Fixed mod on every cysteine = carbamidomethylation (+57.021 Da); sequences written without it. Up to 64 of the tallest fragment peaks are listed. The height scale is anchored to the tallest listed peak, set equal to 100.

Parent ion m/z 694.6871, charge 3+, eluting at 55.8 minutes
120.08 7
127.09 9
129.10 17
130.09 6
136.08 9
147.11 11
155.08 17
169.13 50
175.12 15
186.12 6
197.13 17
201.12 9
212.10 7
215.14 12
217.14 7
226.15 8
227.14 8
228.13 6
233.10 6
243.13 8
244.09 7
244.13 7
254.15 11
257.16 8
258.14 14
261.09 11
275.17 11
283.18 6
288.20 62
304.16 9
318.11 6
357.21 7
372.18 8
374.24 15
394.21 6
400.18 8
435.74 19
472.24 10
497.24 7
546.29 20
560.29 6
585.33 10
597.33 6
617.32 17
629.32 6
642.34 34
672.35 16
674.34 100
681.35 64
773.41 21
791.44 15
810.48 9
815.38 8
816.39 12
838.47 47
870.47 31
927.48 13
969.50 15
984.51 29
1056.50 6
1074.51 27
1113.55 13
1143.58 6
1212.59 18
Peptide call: KDIDLGPVMEGGPVGAGDVQK
Match confidence: 0.99
PTMs: none | Elemental formula: C89H148N24O31S | Calculated mass: 2081.0463 Da | Error: -3.3 ppm | Share of listed intensity explained: 64% | Cleavages seen: 17 of 20 | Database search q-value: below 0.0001 | Species: Mus musculus | Neutral mass: 2081.039 Da
Assignments: internal-GP-CO at 127.09, y1-H2O+ at 129.10, y1-NH3+ at 130.09, y1+ at 147.11, internal-GP at 155.08, internal-PV-CO at 169.13, internal-PV at 197.13, internal-GGP at 212.10, internal-VQ at 228.13, internal-ME-CO at 233.10, internal-EGG at 244.09, b2+ at 244.13, internal-GPV at 254.15, y2-H2O+ at 257.16, y2-NH3+ at 258.14, internal-ME at 261.09, y2+ at 275.17, internal-MEG at 318.11, b3+ at 357.21, y3+ at 374.24, internal-GDVQ at 400.18, y9++ at 435.74, b4+ at 472.24, internal-PVGAGD at 497.24, y5+ at 546.29, b5+ at 585.33, y6+ at 617.32, b6+ at 642.34, y7+ at 674.34, y8+ at 773.41, b8+ at 838.47, y9+ at 870.47, y10+ at 927.48, b9+ at 969.50, y11+ at 984.51, y12+ at 1113.55, b12+ at 1212.59

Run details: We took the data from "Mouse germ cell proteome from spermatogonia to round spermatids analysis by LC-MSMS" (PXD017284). Sampled organism(s): Mus musculus. Experimental condition: material: male germ cells; time: round spermatids; fraction: fraction 1. Cleavage enzyme: trypsin. Instrument: Q Exactive HF, HCD.